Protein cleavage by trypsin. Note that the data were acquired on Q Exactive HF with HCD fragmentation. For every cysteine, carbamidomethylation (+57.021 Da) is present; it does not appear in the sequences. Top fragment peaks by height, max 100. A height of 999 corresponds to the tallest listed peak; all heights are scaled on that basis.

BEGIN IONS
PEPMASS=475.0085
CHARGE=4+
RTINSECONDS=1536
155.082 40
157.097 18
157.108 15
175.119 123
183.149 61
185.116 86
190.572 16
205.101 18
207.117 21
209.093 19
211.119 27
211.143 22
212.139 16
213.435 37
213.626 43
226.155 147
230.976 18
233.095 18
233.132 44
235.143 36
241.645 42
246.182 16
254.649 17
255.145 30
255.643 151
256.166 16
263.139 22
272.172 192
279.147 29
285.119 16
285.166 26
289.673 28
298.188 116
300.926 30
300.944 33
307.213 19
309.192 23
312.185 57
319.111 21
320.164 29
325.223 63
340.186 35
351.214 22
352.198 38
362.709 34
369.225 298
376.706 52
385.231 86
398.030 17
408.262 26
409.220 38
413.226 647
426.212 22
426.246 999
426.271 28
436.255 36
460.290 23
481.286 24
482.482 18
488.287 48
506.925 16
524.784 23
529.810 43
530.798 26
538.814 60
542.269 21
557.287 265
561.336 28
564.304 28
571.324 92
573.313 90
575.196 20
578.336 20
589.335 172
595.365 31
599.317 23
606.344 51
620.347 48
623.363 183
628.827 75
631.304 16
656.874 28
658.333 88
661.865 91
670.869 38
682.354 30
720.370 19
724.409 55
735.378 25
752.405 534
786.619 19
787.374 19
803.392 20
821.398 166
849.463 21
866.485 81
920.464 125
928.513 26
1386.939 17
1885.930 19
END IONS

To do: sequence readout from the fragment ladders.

The neutral mass of the precursor (m/z 475.0085, 4+) is 1896.005 Da.

y series read C-terminus first; origin at water plus a proton (19.018):
y1 175.119: +156.101 = R
y2 272.172: +97.053 = P
y3 369.225: +97.053 = P
y4 426.246: +57.021 = G
y5 557.287: +131.041 = M
y6 658.333: +101.046 = T
y7 821.398: +163.065 = Y
y8 920.464: +99.066 = V
From the final y ion to the full peptide (MH+): 976.55 = an unresolved gap

Start at 1.007 (a proton) and follow the b series from the N-terminus:
b(n) 285.166: +284.159 = possibly Q + R
b(n) 413.226: +128.060 = Q
b(n) 623.363: +210.137 = possibly L/I + P
b(n) 752.405: +129.042 = E
b(n) 849.463: +97.058 = P

Given the precursor mass, the b ion at 849.463 and the y ion at 920.464 break bonds that are 128.09 apart: K

These singly charged ions give only part of the sequence: [284.159]Q[210.137]EPKVYTMGPPR.

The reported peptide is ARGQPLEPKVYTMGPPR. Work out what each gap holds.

284.159 Da is ARG, whose residues add up to 284.160.
210.137 Da is PL, whose residues add up to 210.137.
Total: 1896.004 Da calculated, 1896.005 Da from the precursor.

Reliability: 99%
Peak annotations: y4+ 426.246; b4+ 413.226; b7+ 752.405; y3+ 369.225; y5+ 557.287; y2+ 272.172; b6+ 623.363; int PKVYT 589.335; y7+ 821.398; b5++ 255.643; int PK 226.155; y8+ 920.464; y1+ 175.119; b12-H2O++ 661.865; y10++ 573.313; y6+ 658.333; a4+ 385.231; y3++ 185.116; y11-H2O++ 628.827; int PKV 325.223; int PL-CO 183.149; b10++ 538.814; b6++ 312.185; a7+ 724.409; b7++ 376.706; int PKVY 488.287; b11++ 620.347; b10-H2O++ 529.810; y4++ 213.626; int GP 155.082; b12++ 670.869; y3-NH3+ 352.198; y4-NH3+ 409.220; int VY-CO 235.143; int PLE 340.186; a6+ 595.365; y2-NH3+ 255.145; y5++ 279.147; y10-H2O++ 564.304; b2-NH3+ 211.119; b3+ 285.166; b7-NH3+ 735.378; y9++ 524.784; int PL 211.143; y3-H2O+ 351.214; int VY 263.139; b8+ 849.463; b4++ 207.117; y7-H2O+ 803.392; int TM-CO 205.101; int TM 233.095; y1-H2O+ 157.108